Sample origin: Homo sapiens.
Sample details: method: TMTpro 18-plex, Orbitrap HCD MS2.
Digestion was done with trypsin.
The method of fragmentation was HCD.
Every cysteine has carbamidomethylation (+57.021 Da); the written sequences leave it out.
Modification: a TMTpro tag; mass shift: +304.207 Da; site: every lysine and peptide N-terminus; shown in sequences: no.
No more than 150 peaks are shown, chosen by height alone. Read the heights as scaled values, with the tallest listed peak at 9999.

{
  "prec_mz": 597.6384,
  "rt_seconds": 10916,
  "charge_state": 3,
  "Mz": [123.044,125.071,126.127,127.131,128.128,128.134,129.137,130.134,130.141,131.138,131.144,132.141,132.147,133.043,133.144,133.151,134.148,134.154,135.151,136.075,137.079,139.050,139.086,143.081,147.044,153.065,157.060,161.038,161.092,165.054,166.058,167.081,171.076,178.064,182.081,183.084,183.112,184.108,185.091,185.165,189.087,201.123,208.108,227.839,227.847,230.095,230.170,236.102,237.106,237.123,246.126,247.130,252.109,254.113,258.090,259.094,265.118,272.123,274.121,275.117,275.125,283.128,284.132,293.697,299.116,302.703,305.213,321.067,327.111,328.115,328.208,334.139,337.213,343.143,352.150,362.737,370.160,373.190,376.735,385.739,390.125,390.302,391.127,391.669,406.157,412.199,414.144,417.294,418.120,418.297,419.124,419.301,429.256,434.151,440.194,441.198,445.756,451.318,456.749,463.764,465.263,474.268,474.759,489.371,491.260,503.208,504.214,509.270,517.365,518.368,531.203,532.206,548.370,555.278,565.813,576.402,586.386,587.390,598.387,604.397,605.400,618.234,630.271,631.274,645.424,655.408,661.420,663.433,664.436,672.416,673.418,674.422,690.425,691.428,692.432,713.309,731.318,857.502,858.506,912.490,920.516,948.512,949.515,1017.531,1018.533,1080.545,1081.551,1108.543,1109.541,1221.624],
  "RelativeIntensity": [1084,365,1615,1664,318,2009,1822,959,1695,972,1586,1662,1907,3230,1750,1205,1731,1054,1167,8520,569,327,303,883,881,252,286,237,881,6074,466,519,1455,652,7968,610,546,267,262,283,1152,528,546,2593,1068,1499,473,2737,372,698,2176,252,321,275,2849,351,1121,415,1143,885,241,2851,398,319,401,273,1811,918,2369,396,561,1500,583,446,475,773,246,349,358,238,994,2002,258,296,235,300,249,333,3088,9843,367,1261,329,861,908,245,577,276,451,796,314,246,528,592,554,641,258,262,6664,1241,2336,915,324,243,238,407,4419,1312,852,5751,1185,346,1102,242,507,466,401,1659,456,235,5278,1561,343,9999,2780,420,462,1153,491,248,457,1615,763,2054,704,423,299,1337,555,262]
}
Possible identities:
1) LVSSPCCIVTSTY [0.99]
Modifications: only the fixed ones | Theoretical neutral mass: 1789.8915 Da | Precursor mass error: +1.0 ppm | Intensity explained: 74% | Backbone bonds with an ion: 10 of 12 | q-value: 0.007 | Precursor neutral mass: 1789.893 Da
Labelled peaks: 126.13 is reporter, 127.13 is reporter, 128.13 is reporter, 128.13 is reporter, 129.14 is reporter, 130.13 is reporter, 130.14 is reporter, 131.14 is reporter, 131.14 is reporter, 132.14 is reporter, 132.15 is reporter, 133.04 is imm(C(cam)), 133.14 is reporter, 133.15 is reporter, 134.15 is reporter, 134.15 is reporter, 135.15 is reporter, 136.08 is imm(Y), 137.08 is imm(Y) isotope, 161.09 is internal TS-CO, 167.08 is internal SP-H2O, 171.08 is internal TS-H2O, 182.08 is y1, 183.08 is y1 isotope, 183.11 is internal VT-H2O, 185.09 is internal SP, 189.09 is internal TS, 201.12 is internal VT, 230.10 is internal PC-CO, 246.13 is internal CI-CO, 247.13 is internal CI-CO isotope, 254.11 is internal SSP-H2O, 258.09 is internal PC, 259.09 is internal PC isotope, 265.12 is y2-H2O, 272.12 is internal SSP, 274.12 is internal CI, 275.13 is internal CI isotope, 283.13 is y2, 284.13 is y2 isotope, 305.21 is cleaved tag, 321.07 is internal CC, 352.15 is y3-H2O, 370.16 is y3, 373.19 is internal CIV, 390.30 is a1, 418.12 is internal PCC, 418.30 is b1, 419.12 is internal PCC isotope, 419.30 is b1 isotope, 434.15 is internal CCI, 489.37 is a2, 517.37 is b2, 518.37 is b2 isotope, 531.20 is internal PCCI, 532.21 is internal PCCI isotope, 576.40 is a3, 586.39 is b3-H2O, 587.39 is b3-H2O isotope, 604.40 is b3, 605.40 is b3 isotope, 630.27 is internal PCCIV, 631.27 is internal PCCIV isotope, 663.43 is a4, 664.44 is a4 isotope, 673.42 is b4-H2O, 674.42 is b4-H2O isotope, 691.43 is b4, 692.43 is b4 isotope, 731.32 is internal PCCIVT, 920.52 is a6, 948.51 is b6, 949.52 is b6 isotope, 1080.55 is a7, 1081.55 is a7 isotope, 1108.54 is b7, 1109.54 is b7 isotope, 1221.62 is b8